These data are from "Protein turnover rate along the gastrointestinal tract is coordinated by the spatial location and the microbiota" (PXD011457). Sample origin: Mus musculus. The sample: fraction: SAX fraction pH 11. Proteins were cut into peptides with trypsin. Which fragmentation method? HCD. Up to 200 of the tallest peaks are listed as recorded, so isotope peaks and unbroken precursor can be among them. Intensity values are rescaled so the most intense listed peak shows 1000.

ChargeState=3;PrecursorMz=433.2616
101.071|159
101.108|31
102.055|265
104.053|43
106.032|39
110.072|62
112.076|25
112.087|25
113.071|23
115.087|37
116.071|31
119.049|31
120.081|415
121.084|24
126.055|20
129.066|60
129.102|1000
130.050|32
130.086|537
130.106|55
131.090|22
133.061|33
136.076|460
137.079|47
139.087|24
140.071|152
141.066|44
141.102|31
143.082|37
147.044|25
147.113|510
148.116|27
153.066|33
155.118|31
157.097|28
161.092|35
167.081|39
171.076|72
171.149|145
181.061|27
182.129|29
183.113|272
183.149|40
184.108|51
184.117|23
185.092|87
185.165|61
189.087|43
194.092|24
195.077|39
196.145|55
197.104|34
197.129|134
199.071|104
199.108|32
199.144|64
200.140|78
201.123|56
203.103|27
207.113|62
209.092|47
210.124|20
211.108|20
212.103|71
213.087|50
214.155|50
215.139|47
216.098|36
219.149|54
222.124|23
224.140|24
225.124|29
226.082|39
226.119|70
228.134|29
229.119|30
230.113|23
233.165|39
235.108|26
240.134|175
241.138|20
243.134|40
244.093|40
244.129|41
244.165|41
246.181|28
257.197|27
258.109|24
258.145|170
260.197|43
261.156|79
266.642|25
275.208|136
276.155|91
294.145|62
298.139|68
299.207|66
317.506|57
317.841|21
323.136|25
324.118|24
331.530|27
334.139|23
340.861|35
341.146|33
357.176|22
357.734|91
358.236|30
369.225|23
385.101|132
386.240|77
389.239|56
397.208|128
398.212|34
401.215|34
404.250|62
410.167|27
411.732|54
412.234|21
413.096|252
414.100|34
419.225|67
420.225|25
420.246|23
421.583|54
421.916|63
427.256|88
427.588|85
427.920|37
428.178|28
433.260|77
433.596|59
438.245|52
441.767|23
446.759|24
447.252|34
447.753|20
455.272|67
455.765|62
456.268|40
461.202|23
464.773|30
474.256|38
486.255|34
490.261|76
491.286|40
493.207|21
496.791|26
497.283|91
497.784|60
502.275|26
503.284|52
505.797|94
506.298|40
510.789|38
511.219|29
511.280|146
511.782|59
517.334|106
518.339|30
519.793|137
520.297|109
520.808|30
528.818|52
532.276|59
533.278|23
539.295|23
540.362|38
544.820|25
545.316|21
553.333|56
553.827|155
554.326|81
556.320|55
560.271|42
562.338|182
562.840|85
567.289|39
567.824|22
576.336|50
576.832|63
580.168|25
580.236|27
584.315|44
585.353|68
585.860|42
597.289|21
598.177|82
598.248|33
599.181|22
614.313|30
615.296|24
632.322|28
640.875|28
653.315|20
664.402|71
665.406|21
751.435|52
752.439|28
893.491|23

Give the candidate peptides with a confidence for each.
* QLGREVRAQLK, 99%

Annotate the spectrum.
147.113 y1+ +K
260.197 y2+ +L
357.734 y6++
528.818 y9++ +GRE
585.353 y10++ +L
455.272 b4+
584.315 b5+ +E
420.246 b7++ +VR
455.765 b8++ +A
519.793 b9++ +Q
576.336 b10++ +L
129.102 y1-H2O+
130.086 y1-NH3+
224.140 b2-H2O+
225.124 b2-NH3+
438.245 b4-NH3+
567.289 b5-NH3+
411.732 b7-NH3++
893.491 b8-NH3+
446.759 b8-H2O++
447.252 b8-NH3++
510.789 b9-H2O++
511.280 b9-NH3++
567.824 b10-NH3++
101.071 a1+
214.155 a2+
556.320 a5+
427.256 p-H2O+++
433.260 p+++
101.108 imm(K)
102.055 imm(E)
112.087 imm(R-NH3)
130.106 y1-H2O+ M+1
131.090 y1-NH3+ M+1
148.116 y1+ M+1
358.236 y6++ M+1
412.234 b7-NH3++ M+1
427.588 p-H2O+++ M+1
427.920 p-H2O+++ M+2
433.596 p+++ M+1
447.753 b8-NH3++ M+1
456.268 b8++ M+1
511.782 b9-NH3++ M+1
520.297 b9++ M+1
585.860 y10++ M+1

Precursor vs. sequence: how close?
Theory gives m/z 433.2615; the error is then +0.3 ppm.